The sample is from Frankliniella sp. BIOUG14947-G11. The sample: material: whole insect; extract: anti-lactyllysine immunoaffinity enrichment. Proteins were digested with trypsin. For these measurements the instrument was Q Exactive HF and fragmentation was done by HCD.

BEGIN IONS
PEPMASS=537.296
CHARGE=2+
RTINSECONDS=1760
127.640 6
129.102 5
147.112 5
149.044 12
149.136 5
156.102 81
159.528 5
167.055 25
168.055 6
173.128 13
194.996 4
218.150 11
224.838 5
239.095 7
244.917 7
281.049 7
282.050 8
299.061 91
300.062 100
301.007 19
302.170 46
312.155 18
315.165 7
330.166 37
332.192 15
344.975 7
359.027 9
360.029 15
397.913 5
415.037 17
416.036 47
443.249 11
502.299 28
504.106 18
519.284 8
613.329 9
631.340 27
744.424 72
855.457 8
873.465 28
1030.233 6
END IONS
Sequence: K(+72.02)ELEGLNAK
Match confidence: 90%
PTMs: lactylation on K1; Intensity explained: 39%; From protein: Myosin heavy chain, muscle isoform X5 (LOC113201709, A0A9C6XQK9); Position in protein: 877-885; Precursor neutral mass: 1072.577 Da; Stretches of unproven order: G5-L6
Assigned peaks: [(129.10, "y1-H2O"), (147.11, "y1"), (173.13, "a1"), (218.15, "y2"), (302.17, "a2"), (312.16, "b2-H2O"), (330.17, "b2"), (332.19, "y3"), (443.25, "b3"), (502.30, "y5"), (613.33, "y6-H2O"), (631.34, "y6"), (744.42, "y7"), (855.46, "y8-H2O"), (873.47, "y8")]